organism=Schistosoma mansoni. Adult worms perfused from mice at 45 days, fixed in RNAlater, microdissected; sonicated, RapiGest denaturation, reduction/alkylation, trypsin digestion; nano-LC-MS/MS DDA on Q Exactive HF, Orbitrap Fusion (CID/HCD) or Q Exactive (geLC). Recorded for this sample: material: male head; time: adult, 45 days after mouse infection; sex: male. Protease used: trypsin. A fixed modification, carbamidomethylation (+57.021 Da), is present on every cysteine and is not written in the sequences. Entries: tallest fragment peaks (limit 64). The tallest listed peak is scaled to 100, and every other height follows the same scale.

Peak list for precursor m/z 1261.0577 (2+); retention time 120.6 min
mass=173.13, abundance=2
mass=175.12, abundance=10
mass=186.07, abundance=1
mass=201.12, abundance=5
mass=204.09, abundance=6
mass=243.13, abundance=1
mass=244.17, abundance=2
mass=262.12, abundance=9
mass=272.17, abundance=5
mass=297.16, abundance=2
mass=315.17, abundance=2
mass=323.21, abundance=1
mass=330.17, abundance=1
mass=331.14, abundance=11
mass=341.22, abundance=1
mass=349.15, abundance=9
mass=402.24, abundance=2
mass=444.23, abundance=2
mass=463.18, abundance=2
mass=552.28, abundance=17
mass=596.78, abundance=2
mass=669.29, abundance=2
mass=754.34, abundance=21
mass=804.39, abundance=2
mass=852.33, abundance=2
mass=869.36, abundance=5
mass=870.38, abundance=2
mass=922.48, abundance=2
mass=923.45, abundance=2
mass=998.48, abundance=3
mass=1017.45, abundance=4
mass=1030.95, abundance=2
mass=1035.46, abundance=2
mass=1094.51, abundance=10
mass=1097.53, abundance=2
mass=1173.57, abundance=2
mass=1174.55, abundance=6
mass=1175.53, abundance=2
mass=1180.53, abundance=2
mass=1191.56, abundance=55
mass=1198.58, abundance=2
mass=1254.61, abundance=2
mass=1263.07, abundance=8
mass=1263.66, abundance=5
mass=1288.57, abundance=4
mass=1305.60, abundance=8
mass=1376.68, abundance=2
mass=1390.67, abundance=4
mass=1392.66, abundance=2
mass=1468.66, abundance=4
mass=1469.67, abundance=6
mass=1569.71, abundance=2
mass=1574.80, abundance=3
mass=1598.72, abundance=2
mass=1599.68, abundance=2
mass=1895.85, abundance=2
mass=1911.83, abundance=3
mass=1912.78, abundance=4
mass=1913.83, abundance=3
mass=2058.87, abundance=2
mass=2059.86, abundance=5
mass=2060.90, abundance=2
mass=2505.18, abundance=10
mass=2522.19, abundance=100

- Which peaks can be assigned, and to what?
  175.12 = y1 +R, 552.28 = y4 +FTE, 754.34 = y6 +SD, 869.36 = y7 +D, 1094.51 = y9 +PK, 1191.56 = y10 +P, 1305.60 = y11 +N, 1468.66 = y12 +Y, 1912.78 = y16, 2059.86 = y17 +F, 262.12 = b2 +FN, 349.15 = b3 +S, 852.33 = y7-NH3, 1173.57 = y10-H2O, 1174.55 = y10-NH3, 1288.57 = y11-NH3, 331.14 = b3-H2O, 444.23 = b4-H2O, 1035.46 = b9-H2O, 173.13 = internal SI-CO, 201.12 = internal SI, 297.16 = internal NSI-H2O, 315.17 = internal NSI, 323.21 = internal PPK, 463.18 = internal FGEE, 1469.67 = y12 iso1

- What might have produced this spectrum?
  FNSIFGEEEYNPPKDSDFTER
Estimated probability: 0.99

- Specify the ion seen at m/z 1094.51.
  m/z 1094.51 is labelled y9, which refers to the last 9 residues (PKDSDFTER), charge 1+.